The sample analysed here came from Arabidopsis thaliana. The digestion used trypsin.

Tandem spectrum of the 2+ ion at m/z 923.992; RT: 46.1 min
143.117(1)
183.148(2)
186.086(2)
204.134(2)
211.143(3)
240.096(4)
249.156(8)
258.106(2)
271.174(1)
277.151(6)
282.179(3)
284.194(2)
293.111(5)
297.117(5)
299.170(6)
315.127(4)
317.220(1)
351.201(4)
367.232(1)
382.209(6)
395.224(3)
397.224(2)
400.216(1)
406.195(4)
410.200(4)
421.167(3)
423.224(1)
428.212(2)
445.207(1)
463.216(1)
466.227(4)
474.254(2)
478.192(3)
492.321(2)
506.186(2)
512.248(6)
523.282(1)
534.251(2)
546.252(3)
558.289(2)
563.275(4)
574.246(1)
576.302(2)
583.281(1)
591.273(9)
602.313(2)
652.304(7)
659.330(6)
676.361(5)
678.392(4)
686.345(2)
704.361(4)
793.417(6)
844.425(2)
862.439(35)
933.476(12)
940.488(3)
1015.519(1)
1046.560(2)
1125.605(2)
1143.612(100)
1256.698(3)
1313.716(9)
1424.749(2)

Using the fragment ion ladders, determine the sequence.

The neutral mass is 1845.969 Da for the 2+ precursor at m/z 923.992.

y-ion ladder, read starting at the C-terminus, from H2O plus a proton (19.018):
y2 204.134: +185.116 = a gap, perhaps G + K
y3 351.201: +147.067 = F
y4 466.227: +115.026 = D
y5 652.304: +186.077 = W
y7 862.439: +210.135 = a gap, perhaps L/I + P
y8 933.476: +71.037 = A
y9 1046.560: +113.084 = L/I
y10 1143.612: +97.052 = P
y11 1256.698: +113.086 = L/I
y12 1313.716: +57.018 = G
Final y -> MH+: 533.26 = a gap, not read here

b series, N-terminal residue first, counted from a proton (1.007):
b2 277.151: +276.144 = a gap, perhaps L/I + Y
b3 406.195: +129.044 = E
b4 534.251: +128.056 = Q
b5 591.273: +57.022 = G
b6 704.361: +113.088 = L/I

Together the steps give [276.144 Da]EQGLPLA[210.135 Da]WDF[185.116 Da], with each open stretch written as its mass. Any L could be I.

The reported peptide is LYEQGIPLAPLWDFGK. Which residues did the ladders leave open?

The gap of 276.144 is LY, calculated 276.147.
The gap of 210.135 is PL, calculated 210.137.
The gap of 185.116 is GK, calculated 185.116.
Whole peptide: calculated 1845.967 Da, measured 1845.969.

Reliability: secure, 99%
Fragment assignments:
IP-28 internal 183.148
QG internal 186.086
y2 204.134
IP internal 211.143
EQ-18 internal 240.096
a2 249.156
EQ internal 258.106
b2 277.151
PLA internal 282.179
YE internal 293.111
EQG-18 internal 297.117
QGI internal 299.170
EQG internal 315.127
y3 351.201
PLW internal 397.224
b3 406.195
YEQ internal 421.167
EQGI internal 428.212
y4 466.227
YEQG internal 478.192
PLWD internal 512.248
b4 534.251
a5 563.275
b5-17 574.246
b5 591.273
y5 652.304
a6 676.361
PLAPLW internal 678.392
b6-18 686.345
b6 704.361
y7-18 844.425
y7 862.439
y8 933.476
y9 1046.560
y10-18 1125.605
y10 1143.612
y11 1256.698
y12 1313.716
y13-17 1424.749